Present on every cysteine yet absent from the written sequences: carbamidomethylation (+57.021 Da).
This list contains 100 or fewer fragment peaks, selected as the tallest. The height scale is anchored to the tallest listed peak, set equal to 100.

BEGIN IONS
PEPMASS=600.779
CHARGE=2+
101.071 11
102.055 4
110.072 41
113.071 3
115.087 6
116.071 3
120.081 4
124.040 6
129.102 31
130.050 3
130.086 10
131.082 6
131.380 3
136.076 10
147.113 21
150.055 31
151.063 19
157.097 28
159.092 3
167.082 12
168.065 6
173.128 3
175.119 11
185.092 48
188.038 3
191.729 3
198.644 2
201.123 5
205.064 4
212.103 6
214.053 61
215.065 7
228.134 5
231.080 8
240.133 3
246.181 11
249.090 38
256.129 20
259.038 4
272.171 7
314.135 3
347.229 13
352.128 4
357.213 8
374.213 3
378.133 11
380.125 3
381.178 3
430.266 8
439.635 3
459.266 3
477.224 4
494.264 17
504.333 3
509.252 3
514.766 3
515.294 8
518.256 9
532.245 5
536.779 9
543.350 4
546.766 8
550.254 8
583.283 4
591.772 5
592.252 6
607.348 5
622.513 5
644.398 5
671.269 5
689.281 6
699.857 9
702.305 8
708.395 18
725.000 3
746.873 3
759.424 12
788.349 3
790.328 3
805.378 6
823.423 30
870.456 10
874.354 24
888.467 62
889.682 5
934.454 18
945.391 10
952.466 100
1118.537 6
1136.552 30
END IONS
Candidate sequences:
1. TM[Oxidation]EDTLM[Oxidation]TVK (almost certain)
PTMs: oxidation on M2 and oxidation on M7; Molecular formula: C48H85N11O20S2; Calculated mass: 1199.5414 Da; Intensity explained: 48%; Cleavages seen: 9 of 9; Protein's organism: Homo sapiens; Order not shown by the fragments: none
Fragment assignments:
952.466 y8
888.467 y8-64
185.092 b2-64
249.090 b2
129.102 y1-18
823.423 y7
147.113 y1
934.454 y8-18
708.395 y6
494.264 y4
347.229 y3
759.424 y7-64
378.133 b3
246.181 y2
130.086 y1-17
518.256 y9-64^2
550.254 y9^2
430.266 y4-64
231.080 b2-18
689.281 b6-18
644.398 y6-64
607.348 y5
591.772 parent-18^2
102.055 imm(E)
543.350 y5-64
790.328 b7-64
314.135 b3-64

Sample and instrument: The analysed material came from Homo sapiens. Sample conditions: strain: HEK293; material: cell lysate pull-down (bound fraction); extract: nanotrap immunoprecipitation. Digestion: trypsin. Run on Q Exactive HF. Charge deconvolution was applied to those fragments whose charge was readable.